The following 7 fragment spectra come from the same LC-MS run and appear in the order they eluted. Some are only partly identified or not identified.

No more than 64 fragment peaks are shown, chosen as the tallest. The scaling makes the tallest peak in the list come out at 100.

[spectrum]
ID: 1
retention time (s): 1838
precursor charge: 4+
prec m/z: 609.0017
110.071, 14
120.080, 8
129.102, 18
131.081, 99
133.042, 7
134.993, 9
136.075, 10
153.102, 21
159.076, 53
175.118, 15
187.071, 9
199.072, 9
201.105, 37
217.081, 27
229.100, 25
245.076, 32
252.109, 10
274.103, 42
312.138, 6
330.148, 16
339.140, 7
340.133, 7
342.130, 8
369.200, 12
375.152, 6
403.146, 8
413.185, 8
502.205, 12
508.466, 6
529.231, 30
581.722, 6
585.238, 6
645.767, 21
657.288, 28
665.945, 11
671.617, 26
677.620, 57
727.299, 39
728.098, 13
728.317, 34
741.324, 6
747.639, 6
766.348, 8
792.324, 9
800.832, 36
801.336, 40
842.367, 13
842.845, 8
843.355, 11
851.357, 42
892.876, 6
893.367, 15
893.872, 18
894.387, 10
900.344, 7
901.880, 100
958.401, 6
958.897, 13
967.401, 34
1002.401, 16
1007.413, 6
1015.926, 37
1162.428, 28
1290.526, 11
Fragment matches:
175.118  y1
369.200  y3
529.231  y4
657.288  y5
842.367  y7
1002.401  y8
1162.428  y9
581.722  y9^2+
1290.526  y10
645.767  y10^2+
727.299  y11^2+
800.832  y12^2+
851.357  y13^2+
901.880  y14^2+
967.401  y15^2+
1015.926  y16^2+
677.620  y16^3+
159.076  b2
274.103  b3
403.146  b4
792.324  y12-17^2+
842.845  y13-17^2+
892.876  y14-18^2+
893.367  y14-17^2+
958.401  y15-18^2+
1007.413  y16-17^2+
131.081  a2
375.152  a4
187.071  int(AD)
201.105  int(PM-28)
217.081  int(DE-28)
229.100  int(PM)
245.076  int(DE)
312.138  int(PMT-18)
330.148  int(PMT)
342.130  int(DEP)
741.324  int(PMTTFY)
110.071  imm H
120.080  imm F
133.042  imm C(cam)
136.075  imm Y
801.336  y12^2+ isotope
893.872  y14-17^2+ isotope
958.897  y15-18^2+ isotope
Best candidate: SADEPMTTFYKC(cam)C(cam)NAQC(cam)GHR (secure)

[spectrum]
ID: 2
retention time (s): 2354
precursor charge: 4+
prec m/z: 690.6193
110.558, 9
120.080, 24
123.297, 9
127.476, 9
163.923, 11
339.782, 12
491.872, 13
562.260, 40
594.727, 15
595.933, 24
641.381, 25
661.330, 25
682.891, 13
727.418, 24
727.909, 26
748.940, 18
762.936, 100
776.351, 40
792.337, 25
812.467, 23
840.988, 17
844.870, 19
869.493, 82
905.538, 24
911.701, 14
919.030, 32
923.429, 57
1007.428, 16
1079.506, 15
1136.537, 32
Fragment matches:
562.260  y5
661.330  y6
776.351  y7
923.429  y8
1079.506  y10
1136.537  y11
641.381  b12^2+
727.418  b14^2+
762.936  b15^2+
812.467  b16^2+
840.988  b17^2+
869.493  b18^2+
919.030  b19^2+
682.891  b13-18^2+
120.080  imm F
Best candidate: LRLQKRGTGGVDTAAVGGVFDVSNADR (probable)

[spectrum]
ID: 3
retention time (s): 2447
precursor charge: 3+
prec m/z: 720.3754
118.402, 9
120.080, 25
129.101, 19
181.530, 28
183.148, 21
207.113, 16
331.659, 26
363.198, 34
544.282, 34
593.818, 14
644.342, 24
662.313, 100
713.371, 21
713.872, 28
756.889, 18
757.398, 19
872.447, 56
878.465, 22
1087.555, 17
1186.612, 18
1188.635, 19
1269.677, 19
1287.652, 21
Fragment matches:
363.198  y3
662.313  y6
331.659  y6^2+
872.447  y8
878.465  y16^2+
1087.555  b10
544.282  b10^2+
1186.612  b11
593.818  b11^2+
644.342  b12^2+
713.371  b7-17
1269.677  b12-18
Best candidate: SGMKIGRIEDVTPIPSDSTR (probable)

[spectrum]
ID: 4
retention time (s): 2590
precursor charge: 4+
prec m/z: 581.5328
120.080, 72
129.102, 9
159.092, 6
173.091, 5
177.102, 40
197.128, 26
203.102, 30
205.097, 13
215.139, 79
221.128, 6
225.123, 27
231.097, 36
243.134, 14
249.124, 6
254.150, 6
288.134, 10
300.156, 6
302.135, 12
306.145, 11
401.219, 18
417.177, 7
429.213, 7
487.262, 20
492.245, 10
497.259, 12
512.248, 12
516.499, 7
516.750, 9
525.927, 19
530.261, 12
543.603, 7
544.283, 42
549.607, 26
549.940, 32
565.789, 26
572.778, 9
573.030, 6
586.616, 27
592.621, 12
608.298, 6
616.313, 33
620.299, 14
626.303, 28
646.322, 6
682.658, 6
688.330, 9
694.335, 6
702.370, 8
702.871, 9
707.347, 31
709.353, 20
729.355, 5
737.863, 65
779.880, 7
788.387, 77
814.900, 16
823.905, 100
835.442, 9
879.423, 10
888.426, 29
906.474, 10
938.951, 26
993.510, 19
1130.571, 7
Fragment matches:
487.262  y5
544.283  y6
707.347  y7
835.442  y8
906.474  y9
993.510  y10
497.259  y10^2+
1130.571  y11
565.789  y11^2+
616.313  y12^2+
709.353  y13^2+
737.863  y14^2+
492.245  y14^3+
788.387  y15^2+
525.927  y15^3+
823.905  y16^2+
549.607  y16^3+
888.426  y17^2+
592.621  y17^3+
938.951  y18^2+
626.303  y18^3+
694.335  y20^3+
243.134  b2
300.156  b3
729.355  y14-17^2+
779.880  y15-17^2+
814.900  y16-18^2+
879.423  y17-18^2+
225.123  b2-18
429.213  b4-18
530.261  b5-18
215.139  a2
173.091  int(AT)
177.102  int(GF-28)
203.102  int(TE-28)
205.097  int(GF)
221.128  int(FT-28)
231.097  int(TE)
249.124  int(FT)
288.134  int(WT)
302.135  int(TEA)
306.145  int(GFT)
120.080  imm F
159.092  imm W
549.940  y16^3+ isotope
Best candidate: ELGFTEATGWTHSAKYGPGTGR (secure)

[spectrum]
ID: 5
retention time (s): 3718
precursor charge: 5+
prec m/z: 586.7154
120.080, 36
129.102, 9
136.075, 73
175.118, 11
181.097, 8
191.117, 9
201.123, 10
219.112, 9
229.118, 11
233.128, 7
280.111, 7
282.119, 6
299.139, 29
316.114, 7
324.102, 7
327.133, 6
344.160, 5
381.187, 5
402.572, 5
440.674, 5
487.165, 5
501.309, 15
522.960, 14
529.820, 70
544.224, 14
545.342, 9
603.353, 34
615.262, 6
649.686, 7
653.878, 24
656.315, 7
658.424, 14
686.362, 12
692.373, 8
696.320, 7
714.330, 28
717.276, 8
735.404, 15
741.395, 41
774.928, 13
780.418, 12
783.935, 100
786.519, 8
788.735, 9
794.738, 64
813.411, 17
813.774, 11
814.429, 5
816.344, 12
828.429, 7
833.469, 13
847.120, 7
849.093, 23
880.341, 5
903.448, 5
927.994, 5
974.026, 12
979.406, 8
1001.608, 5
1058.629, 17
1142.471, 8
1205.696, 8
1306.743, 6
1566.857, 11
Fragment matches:
175.118  y1
828.429  y14^2+
927.994  y16^2+
780.418  y20^3+
847.120  y22^3+
219.112  b2
191.117  a2
120.080  imm F
Best candidate: FAATTVEEILAKMEQPRKEVLASPDR (uncertain)

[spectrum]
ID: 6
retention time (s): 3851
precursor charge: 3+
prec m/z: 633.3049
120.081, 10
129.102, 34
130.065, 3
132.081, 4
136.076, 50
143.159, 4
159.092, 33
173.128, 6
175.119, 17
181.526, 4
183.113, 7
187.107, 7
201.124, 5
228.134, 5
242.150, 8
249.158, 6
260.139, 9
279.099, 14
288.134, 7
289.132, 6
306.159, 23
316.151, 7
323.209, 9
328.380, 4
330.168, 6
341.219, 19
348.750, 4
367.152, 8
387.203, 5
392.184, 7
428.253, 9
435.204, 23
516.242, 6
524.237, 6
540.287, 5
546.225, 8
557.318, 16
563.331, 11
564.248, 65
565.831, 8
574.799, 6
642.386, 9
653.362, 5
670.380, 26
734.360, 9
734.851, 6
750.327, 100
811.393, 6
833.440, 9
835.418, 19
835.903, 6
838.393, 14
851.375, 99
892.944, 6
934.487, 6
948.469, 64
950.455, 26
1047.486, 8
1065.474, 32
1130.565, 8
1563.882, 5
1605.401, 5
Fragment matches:
175.119  y1
306.159  y2
435.204  y3
564.248  y4
750.327  y5
851.375  y6
950.455  y7
1065.474  y8
892.944  y14^2+
242.150  b2
341.219  b3
428.253  b4
670.380  b6
833.440  b7
948.469  b8
574.799  b10^2+
289.132  y2-17
367.152  y5-17^2+
524.237  y8-18^2+
323.209  b3-18
653.362  b6-17
1130.565  b10-18
642.386  a6
173.128  int(VT-28)
183.113  int(VT-18)
187.107  int(VS)
201.124  int(VT)
260.139  int(TW-28)
279.099  int(YD)
288.134  int(TW)
316.151  int(VSE)
330.168  int(SEL)
387.203  int(VTW)
392.184  int(LYD)
546.225  int(TWEE)
136.076  imm Y
159.092  imm W
Best candidate: (ac)-AKVSELYDVTWEEMR (secure)

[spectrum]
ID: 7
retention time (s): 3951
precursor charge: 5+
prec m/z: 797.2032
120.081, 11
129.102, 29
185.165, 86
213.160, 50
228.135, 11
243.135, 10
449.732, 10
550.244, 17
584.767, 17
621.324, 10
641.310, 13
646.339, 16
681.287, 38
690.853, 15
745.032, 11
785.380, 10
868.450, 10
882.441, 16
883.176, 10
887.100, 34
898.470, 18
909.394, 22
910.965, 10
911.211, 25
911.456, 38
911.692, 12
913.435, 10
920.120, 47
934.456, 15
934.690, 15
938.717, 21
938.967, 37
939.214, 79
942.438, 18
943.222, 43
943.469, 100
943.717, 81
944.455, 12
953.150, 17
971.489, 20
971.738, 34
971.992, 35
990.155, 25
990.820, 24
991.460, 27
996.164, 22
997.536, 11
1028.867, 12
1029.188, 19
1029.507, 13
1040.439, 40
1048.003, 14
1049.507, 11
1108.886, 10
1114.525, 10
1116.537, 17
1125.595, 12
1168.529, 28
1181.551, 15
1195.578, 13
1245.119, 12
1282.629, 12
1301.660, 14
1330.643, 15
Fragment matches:
550.244  y5
681.287  y6
909.394  y8
1040.439  y9
1168.529  y10
584.767  y10^2+
641.310  y11^2+
690.853  y12^2+
991.460  y18^2+
1048.003  y19^2+
1116.537  y20^2+
887.100  y24^3+
920.120  y25^3+
953.150  y26^3+
1028.867  y28^3+
213.160  b2
898.470  b8
449.732  b8^2+
997.536  b9
1125.595  b10
1301.660  b24^2+
185.165  a2
Best candidate: VLEDGKQQVQVVGLQEHLVNSADDVIKMIDMGSAC(cam)R (probable)

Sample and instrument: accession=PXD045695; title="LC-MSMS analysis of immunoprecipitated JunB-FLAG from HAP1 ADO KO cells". This sample is of Homo sapiens origin. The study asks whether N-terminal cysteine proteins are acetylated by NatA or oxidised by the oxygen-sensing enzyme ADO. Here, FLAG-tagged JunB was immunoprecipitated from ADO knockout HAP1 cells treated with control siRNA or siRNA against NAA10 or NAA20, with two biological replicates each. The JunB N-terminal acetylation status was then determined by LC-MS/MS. Enzyme: trypsin. MS instrument: Orbitrap Eclipse | fragmentation: HCD.